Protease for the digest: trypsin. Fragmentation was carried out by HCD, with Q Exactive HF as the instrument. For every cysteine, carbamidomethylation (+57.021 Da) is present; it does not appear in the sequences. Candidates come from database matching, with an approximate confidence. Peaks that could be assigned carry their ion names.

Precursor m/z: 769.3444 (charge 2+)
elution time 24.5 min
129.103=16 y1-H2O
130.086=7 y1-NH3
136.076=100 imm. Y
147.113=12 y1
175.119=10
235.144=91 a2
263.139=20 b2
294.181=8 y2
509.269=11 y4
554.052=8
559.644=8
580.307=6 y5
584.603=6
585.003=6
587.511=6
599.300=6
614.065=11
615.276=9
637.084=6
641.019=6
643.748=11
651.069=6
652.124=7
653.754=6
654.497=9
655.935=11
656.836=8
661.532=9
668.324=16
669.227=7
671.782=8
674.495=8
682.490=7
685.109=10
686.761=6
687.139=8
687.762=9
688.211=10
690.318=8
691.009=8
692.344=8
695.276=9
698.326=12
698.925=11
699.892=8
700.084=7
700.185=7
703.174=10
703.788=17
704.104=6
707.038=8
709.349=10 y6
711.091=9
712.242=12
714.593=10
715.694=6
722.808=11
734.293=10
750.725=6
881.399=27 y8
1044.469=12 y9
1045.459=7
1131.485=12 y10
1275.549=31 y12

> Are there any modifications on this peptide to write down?
None.

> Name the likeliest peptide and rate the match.
1. YVGSSYGDEANTFK | 0.99

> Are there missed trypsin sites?
Missed cleavages: none.